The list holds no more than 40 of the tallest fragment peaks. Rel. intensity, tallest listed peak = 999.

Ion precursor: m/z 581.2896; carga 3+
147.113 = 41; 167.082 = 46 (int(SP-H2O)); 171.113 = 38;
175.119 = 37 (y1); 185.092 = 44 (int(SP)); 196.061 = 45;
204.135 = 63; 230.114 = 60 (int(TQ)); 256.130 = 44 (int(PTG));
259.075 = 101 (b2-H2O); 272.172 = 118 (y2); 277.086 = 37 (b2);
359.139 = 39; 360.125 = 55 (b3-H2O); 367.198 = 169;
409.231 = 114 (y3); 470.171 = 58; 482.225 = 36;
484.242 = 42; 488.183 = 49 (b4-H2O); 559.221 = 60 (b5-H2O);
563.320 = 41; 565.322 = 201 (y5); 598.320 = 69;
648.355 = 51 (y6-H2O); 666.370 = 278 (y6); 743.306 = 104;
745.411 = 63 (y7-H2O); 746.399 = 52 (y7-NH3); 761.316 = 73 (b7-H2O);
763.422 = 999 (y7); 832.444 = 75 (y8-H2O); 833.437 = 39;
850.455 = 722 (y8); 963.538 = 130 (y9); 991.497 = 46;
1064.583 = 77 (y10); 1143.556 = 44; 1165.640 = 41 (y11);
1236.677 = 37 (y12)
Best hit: EM(+15.99)TQATTISPTGVHPR (confidence 99%)
Precursor mass error: +0.3 ppm
Backbone bonds with an ion: 12 of 15
Measured neutral mass: 1740.847 Da

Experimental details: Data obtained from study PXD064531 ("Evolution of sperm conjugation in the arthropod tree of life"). Sample conditions: organism: Cuerna striata; material: spermatostyles (pooled from several males); extract: SDS-PAGE gel slice, in-gel tryptic digest; fraction: gel slice 2. Proteins were proteolysed with trypsin. Recorded on Orbitrap Fusion Lumos.